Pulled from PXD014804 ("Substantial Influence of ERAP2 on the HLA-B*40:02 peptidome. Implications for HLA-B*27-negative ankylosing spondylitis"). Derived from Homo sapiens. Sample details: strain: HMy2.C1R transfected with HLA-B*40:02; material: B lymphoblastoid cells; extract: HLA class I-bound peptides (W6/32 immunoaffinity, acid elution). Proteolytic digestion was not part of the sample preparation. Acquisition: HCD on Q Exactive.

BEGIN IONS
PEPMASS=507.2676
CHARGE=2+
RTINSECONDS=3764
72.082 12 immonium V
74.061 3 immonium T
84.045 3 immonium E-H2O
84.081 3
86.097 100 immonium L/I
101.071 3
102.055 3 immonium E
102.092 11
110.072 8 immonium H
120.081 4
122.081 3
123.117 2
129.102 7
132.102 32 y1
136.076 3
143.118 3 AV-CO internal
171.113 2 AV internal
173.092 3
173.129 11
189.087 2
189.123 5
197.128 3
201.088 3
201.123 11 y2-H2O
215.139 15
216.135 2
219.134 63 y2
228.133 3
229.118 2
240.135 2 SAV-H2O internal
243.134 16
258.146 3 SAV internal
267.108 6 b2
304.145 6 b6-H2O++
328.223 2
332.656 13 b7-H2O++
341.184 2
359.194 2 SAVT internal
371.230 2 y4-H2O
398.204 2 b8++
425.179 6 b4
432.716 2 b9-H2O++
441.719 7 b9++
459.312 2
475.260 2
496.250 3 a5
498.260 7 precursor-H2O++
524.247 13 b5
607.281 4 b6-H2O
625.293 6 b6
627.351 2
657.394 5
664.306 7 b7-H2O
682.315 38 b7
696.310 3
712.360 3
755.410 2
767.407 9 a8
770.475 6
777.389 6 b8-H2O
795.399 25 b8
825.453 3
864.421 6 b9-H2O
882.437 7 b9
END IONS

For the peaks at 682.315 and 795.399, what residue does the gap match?
The gap equals 113.084 and corresponds to leucine or isoleucine (L/I), which has a residue mass of 113.084.

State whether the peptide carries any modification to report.
No.

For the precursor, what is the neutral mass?
By the relation M = (m/z − 1.00728) × 2, M is 1012.521 Da.

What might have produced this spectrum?
HESAVTGLSL 99%